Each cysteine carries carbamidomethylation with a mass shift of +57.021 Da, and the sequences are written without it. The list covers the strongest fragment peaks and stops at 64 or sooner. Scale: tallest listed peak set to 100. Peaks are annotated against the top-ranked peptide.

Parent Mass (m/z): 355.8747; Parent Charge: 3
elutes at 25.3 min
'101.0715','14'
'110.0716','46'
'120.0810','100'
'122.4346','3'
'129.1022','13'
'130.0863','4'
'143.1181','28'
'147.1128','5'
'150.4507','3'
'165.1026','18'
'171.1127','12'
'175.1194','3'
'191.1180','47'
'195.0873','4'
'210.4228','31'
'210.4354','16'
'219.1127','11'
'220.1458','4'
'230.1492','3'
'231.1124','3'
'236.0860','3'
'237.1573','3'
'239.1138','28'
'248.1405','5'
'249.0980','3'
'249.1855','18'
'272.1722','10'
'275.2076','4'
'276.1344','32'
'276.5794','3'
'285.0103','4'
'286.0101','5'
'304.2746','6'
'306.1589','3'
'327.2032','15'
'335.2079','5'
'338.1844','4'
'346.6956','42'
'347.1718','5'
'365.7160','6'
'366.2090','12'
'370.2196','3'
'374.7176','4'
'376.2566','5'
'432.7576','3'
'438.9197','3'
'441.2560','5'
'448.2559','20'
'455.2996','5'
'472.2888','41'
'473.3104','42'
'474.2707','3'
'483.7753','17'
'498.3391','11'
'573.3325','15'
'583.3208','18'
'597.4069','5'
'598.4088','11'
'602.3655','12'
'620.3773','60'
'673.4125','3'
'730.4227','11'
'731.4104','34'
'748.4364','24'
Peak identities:
147.1128  y1
275.2076  y2
376.2566  y3
473.3104  y4
237.1573  y4(2+)
620.3773  y5
748.4364  y6
374.7176  y6(2+)
448.2559  y7(2+)
483.7753  y8(2+)
171.1127  b2
129.1022  y1-H2O
130.0863  y1-NH3
455.2996  y4-H2O
602.3655  y5-H2O
730.4227  y6-H2O
731.4104  y6-NH3
365.7160  y6-H2O(2+)
366.2090  y6-NH3(2+)
143.1181  a2
191.1180  internal AF-CO
219.1127  internal AF
230.1492  internal TK
248.1405  internal FQ-CO
276.1344  internal FQ
327.2032  internal PTK
347.1718  internal AFQ
474.2707  internal FPTK
101.0715  Q immonium
120.0810  F immonium
Peptide call: VAFQFPTKK
Match confidence: 99%
Theoretical neutral mass: 1064.6019 Da
Precursor mass error: +0.4 ppm
Bonds covered: 8 of 8
From protein: Cell division cycle-associated 7-like protein (CDCA7L, Q96GN5)
Position in protein: 144-152
Precursor neutral mass: 1064.602 Da
Residues whose order the peaks leave open: none

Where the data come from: Sample from Homo sapiens. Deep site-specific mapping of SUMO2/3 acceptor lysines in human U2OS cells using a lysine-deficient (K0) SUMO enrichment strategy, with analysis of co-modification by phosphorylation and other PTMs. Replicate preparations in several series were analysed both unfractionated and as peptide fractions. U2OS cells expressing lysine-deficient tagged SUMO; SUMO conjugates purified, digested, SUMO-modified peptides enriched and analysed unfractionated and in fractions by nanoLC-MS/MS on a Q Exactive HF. Experimental condition: strain: U2OS; material: cells; method: Q Exactive HF; fraction: F6. Proteolysis was carried out with trypsin. Ion dissociation was performed by HCD.